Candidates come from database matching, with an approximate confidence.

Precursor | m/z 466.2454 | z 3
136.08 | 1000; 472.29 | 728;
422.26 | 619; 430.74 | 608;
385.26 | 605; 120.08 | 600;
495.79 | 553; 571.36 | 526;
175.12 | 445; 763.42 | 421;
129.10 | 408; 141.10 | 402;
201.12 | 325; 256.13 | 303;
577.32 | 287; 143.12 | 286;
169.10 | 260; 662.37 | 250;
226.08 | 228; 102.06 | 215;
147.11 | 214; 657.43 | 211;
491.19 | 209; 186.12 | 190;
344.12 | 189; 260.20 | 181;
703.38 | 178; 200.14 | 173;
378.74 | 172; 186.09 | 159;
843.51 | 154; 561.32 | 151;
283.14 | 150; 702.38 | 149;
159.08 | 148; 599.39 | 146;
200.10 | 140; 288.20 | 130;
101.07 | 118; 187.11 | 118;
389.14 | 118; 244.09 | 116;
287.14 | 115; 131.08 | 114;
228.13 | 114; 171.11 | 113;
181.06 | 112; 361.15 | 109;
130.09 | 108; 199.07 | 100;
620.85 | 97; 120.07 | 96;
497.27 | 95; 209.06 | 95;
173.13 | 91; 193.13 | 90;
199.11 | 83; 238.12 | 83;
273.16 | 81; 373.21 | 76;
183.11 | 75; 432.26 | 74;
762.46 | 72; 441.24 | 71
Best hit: ENYFSK[+57.0215]VSPIR [fairly high]
Theoretical neutral mass: 1395.7147 Da
Error: -0.2 ppm
Explained intensity: 49%
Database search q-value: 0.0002
Annotated peaks: 102.06 [a1], 120.08 [immonium F], 136.08 [immonium Y], 169.10 [int(VS-H2O)], 175.12 [y1], 187.11 [int(VS)], 193.13 [y3^2], 226.08 [b2-H2O], 228.13 [y4-NH3^2], 244.09 [b2], 273.16 [int(SK[+57.0215])], 288.20 [y2], 378.74 [y6^2], 385.26 [y3], 389.14 [b3-H2O], 422.26 [y7^2], 472.29 [y4], 495.79 [y8^2], 571.36 [y5], 577.32 [y9^2], 843.51 [y7]

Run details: Recorded for this sample: organism: Synechococcus; treatment: cyanophage infection. The digestion used trypsin. The measurements used Q Exactive as the mass spectrometer and HCD for fragmentation.